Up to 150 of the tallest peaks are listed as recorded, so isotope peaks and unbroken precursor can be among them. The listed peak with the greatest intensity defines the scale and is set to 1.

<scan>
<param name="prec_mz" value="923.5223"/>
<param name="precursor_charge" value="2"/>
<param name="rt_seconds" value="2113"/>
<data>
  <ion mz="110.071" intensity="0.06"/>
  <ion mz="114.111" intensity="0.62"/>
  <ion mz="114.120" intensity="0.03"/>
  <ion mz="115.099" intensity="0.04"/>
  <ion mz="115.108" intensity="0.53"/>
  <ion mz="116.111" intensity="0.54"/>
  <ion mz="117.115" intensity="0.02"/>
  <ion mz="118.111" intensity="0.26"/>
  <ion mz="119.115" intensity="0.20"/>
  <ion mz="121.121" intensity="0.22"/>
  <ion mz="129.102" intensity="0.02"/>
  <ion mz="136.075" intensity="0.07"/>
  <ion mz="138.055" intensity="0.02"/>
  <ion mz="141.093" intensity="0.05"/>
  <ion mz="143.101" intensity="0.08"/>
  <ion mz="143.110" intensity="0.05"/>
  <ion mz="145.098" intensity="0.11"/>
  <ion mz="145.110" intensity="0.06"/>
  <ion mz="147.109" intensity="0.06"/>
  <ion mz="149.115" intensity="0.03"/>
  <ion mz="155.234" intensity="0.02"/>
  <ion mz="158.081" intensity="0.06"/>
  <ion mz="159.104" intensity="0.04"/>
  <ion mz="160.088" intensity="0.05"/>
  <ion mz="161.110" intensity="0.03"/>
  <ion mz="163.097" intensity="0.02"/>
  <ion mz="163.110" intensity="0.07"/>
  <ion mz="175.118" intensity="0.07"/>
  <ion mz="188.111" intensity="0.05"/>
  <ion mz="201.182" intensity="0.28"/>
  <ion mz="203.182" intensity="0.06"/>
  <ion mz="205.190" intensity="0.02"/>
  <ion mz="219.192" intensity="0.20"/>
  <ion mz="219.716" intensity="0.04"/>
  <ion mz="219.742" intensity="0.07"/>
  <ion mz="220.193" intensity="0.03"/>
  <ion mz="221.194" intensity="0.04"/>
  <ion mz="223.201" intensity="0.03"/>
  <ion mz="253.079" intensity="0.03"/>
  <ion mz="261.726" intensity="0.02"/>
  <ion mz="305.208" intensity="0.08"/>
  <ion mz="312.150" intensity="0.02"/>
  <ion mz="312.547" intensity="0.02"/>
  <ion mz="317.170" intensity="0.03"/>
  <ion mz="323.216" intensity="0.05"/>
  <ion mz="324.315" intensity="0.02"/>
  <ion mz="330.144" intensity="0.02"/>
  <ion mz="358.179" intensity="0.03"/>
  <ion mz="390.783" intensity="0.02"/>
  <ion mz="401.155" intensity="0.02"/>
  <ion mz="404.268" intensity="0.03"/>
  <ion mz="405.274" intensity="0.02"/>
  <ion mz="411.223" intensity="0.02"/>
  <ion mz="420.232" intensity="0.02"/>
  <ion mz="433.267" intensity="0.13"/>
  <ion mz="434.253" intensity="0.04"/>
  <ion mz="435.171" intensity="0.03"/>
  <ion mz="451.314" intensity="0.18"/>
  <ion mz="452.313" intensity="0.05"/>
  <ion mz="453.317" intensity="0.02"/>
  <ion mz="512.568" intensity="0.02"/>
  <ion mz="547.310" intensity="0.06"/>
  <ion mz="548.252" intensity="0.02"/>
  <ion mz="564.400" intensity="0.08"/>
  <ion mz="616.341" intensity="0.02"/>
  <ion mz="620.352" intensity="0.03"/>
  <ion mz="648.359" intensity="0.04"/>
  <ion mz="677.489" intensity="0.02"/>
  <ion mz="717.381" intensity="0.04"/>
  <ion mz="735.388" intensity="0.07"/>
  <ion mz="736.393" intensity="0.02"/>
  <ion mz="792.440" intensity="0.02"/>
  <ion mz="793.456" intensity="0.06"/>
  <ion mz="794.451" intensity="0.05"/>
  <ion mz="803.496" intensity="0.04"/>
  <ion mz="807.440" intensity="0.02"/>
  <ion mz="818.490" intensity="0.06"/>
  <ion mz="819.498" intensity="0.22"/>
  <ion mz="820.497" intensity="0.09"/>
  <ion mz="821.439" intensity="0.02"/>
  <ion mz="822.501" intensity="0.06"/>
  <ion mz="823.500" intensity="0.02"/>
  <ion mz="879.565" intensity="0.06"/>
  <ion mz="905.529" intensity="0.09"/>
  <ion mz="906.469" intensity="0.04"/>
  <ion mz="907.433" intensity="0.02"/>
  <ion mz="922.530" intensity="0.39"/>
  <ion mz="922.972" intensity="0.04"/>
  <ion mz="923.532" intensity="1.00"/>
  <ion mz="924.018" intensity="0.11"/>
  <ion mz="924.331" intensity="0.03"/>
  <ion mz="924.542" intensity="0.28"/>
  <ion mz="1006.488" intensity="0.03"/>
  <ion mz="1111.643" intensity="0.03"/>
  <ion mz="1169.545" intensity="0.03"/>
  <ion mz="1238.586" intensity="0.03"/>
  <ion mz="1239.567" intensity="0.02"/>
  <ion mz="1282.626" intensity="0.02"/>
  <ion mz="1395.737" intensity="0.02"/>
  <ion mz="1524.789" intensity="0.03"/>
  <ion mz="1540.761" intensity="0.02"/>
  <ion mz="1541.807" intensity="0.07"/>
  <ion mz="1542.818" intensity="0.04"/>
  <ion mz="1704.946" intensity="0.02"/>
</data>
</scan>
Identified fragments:
- y1 +K[+304.2054], 451.314
- y2 +L, 564.400
- y3 +I, 677.489
- y6 +PC[+71.0371]Y, 1111.643
- b1 +[+304.2054]-Q, 433.267
- b2 +N, 547.310
- b3 +T, 648.359
- b4 +S, 735.388
- b6 +PC[+71.0371], 1006.488
- b7 +Y, 1169.545
- b8 +I, 1282.626
- b9 +L, 1395.737
- b4-H2O, 717.381
- internal PC[+71.0371]YI, 548.252
- immonium Y, 136.075
- tag ion, 305.208
- reporter, 114.111
- reporter, 114.120
- reporter, 115.108
- reporter, 116.111
- reporter, 117.115
- reporter, 118.111
- reporter, 119.115
- reporter, 121.121
- b4 M+1, 736.393
Assignment: [+304.2054]-QNTSPC[+71.0371]YILK[+304.2054]
Estimated probability: 0.75
Competing matches: something else - 0.25
Precursor neutral mass: 1845.030 Da

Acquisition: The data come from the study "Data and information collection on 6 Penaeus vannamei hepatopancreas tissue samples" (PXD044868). Species: Penaeus vannamei. The sample: material: hepatopancreas; treatment: white spot syndrome virus infection; time: 12 h post infection. The digesting enzyme was trypsin. What were the spectra measured on? Q Exactive HF.